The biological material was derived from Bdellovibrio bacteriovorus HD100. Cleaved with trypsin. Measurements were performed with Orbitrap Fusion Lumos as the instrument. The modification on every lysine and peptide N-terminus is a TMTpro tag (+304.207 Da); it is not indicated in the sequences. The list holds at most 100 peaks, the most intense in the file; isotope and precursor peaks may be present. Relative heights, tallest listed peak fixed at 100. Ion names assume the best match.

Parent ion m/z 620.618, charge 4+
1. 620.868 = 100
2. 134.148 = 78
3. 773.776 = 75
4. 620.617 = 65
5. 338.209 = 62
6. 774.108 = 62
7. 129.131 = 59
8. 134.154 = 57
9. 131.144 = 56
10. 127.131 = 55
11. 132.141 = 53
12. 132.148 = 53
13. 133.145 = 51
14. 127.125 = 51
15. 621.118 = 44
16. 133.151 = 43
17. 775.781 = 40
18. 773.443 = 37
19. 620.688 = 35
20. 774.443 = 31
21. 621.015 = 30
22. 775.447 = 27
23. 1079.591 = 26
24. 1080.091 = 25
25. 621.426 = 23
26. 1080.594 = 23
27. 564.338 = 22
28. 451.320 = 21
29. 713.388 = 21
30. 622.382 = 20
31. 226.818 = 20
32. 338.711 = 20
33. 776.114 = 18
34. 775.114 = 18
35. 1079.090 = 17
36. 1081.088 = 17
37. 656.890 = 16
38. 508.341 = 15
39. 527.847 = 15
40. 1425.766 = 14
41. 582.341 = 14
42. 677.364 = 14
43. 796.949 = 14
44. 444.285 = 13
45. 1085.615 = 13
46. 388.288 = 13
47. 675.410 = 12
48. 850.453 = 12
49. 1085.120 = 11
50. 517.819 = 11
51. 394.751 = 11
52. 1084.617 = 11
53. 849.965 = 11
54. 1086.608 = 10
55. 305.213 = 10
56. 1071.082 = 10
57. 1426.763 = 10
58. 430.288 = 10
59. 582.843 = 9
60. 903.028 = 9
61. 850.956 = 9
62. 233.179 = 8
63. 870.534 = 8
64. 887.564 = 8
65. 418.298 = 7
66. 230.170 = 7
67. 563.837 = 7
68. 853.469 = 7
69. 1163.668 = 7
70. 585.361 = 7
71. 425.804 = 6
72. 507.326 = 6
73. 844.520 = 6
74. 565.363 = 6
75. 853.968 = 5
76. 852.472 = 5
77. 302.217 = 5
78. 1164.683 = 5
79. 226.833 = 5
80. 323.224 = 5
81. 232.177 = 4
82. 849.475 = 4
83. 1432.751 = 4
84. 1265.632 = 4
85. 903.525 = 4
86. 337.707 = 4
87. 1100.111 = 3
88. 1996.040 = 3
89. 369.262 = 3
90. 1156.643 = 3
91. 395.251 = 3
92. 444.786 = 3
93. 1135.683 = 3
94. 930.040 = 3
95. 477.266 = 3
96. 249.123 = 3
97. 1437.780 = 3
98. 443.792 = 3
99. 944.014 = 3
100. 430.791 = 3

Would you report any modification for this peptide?
No reportable modification.

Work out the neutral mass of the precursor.
The expression (m/z − 1.00728) × 4 evaluates to 2478.443 Da.

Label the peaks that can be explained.
* 451.320 = y1
* 565.363 = y2
* 622.382 = y3
* 527.847 = y4²⁺
* 585.361 = y5²⁺
* 796.949 = y8²⁺
* 903.028 = y10²⁺
* 675.410 = b3
* 338.209 = b3²⁺
* 394.751 = b4²⁺
* 887.564 = b5
* 444.285 = b5²⁺
* 517.819 = b6²⁺
* 1163.668 = b7
* 582.341 = b7²⁺
* 1425.766 = b9
* 713.388 = b9²⁺
* 870.534 = b5-NH3
* 1135.683 = a7
* 620.617 = precursor⁴⁺
* 305.213 = tag ion
* 127.125 = reporter
* 127.131 = reporter
* 129.131 = reporter
* 131.144 = reporter
* 132.141 = reporter
* 132.148 = reporter
* 133.145 = reporter
* 133.151 = reporter
* 134.148 = reporter
* 134.154 = reporter
* 338.711 = b3²⁺ 13C
* 395.251 = b4²⁺ 13C
* 444.786 = b5²⁺ 13C
* 582.843 = b7²⁺ 13C
* 620.868 = precursor⁴⁺ 13C
* 621.118 = precursor⁴⁺ 13C2
* 903.525 = y10²⁺ 13C
* 1426.763 = b9 13C

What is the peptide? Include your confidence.
RVDLVFEFDKGNK (prob. 99%)